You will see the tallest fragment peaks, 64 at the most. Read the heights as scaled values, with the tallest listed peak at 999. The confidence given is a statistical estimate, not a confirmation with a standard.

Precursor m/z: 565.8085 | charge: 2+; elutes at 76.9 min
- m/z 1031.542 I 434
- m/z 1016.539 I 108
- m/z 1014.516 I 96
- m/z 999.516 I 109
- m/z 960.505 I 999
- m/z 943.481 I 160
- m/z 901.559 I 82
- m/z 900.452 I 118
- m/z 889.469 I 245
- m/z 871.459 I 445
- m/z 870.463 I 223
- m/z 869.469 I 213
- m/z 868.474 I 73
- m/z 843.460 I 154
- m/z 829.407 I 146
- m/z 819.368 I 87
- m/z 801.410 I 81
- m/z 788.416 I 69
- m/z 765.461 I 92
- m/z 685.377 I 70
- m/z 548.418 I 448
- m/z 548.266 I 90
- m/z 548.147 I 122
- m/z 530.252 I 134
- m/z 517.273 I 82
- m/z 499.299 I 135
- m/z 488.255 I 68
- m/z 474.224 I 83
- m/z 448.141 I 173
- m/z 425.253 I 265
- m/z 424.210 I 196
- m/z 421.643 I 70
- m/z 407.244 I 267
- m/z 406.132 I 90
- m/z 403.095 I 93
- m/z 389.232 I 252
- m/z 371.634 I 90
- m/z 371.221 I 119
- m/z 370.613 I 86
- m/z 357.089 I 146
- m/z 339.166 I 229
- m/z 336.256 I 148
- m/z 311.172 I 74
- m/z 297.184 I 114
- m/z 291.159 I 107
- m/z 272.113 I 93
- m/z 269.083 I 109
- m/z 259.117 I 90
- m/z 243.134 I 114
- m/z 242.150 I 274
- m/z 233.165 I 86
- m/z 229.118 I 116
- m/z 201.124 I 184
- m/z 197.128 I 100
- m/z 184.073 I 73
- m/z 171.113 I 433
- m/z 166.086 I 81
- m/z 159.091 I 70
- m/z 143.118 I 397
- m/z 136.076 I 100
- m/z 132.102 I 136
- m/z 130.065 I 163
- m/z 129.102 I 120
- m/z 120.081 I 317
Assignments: 132.10 -> y1 +L | 788.42 -> y5 | 889.47 -> y6 +T | 960.51 -> y7 +A | 1031.54 -> y8 +A | 171.11 -> b2 +VA | 242.15 -> b3 +A | 499.30 -> b5 +TR | 685.38 -> b6 +W | 871.46 -> b7 +W | 999.52 -> b8 +Q | 243.13 -> y2-NH3 | 943.48 -> y7-NH3 | 1014.52 -> y8-NH3 | 143.12 -> a2 | 843.46 -> a7 | 159.09 -> immonium W
Candidate: VAATRWWQL (0.99)
Calculated monoisotopic mass: 1129.6033 Da
Precursor mass error: -0.7 ppm
Matched intensity: 40%
Bond coverage: 8 of 8
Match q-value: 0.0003
Stretches of unproven order: none

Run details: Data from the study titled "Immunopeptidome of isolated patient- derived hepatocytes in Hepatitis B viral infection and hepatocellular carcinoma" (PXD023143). Sample source (organism): Homo sapiens. Conditions of this sample: extract: HLA-I bound peptides (immunoprecipitation). The experiment did not involve protease digestion of the sample. Tandem mass spectra were obtained on Orbitrap Fusion Lumos by means of HCD fragmentation.